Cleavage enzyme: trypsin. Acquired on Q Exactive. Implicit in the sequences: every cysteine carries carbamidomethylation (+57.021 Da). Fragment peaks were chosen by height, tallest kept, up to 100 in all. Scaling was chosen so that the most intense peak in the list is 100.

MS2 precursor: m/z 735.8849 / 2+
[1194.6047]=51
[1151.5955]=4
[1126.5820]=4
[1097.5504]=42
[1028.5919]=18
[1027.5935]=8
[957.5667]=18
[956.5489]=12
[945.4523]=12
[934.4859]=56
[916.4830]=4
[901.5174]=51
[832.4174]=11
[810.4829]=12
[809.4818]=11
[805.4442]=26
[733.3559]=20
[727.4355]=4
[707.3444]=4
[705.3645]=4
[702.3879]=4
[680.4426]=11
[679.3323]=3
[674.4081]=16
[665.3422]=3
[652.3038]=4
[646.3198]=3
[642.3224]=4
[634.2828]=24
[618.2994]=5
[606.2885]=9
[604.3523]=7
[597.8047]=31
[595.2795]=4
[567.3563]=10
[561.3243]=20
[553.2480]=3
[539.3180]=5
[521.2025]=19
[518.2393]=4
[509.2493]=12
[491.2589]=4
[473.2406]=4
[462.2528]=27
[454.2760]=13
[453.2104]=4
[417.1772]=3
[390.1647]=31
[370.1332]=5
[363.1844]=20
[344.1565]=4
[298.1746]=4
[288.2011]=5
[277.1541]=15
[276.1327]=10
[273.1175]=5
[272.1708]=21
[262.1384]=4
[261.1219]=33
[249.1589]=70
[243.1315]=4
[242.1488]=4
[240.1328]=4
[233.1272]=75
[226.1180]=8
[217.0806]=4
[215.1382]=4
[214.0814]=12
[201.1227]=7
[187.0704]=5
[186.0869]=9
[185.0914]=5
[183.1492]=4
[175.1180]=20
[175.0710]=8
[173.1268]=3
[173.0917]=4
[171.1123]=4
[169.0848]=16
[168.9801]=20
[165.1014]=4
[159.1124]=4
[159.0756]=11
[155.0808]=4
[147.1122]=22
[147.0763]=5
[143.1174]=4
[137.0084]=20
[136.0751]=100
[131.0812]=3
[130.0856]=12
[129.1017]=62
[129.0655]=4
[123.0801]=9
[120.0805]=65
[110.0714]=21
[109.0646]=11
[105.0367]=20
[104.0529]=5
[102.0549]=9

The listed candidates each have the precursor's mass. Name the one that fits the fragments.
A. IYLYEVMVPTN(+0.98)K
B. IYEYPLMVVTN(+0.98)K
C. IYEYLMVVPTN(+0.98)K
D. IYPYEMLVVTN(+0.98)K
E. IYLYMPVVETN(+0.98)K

D

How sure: 99%
Labelled peaks: 102.0549: imm(E), 104.0529: imm(M), 129.1017: y1-H2O, 130.0856: y1-NH3, 136.0751: imm(Y), 147.1122: y1, 249.1589: a2, 262.1384: y2, 277.1541: b2, 363.1844: y3, 390.1647: PYE internal, 462.2528: y4, 473.2406: EMLV internal, 521.2025: PYEM internal, 561.3243: y5, 597.8047: y10++, 674.4081: y6, 679.3323: y11++, 733.3559: PYEMLV internal, 805.4442: y7, 916.4830: y8-H2O, 934.4859: y8, 1097.5504: y9, 1194.6047: y10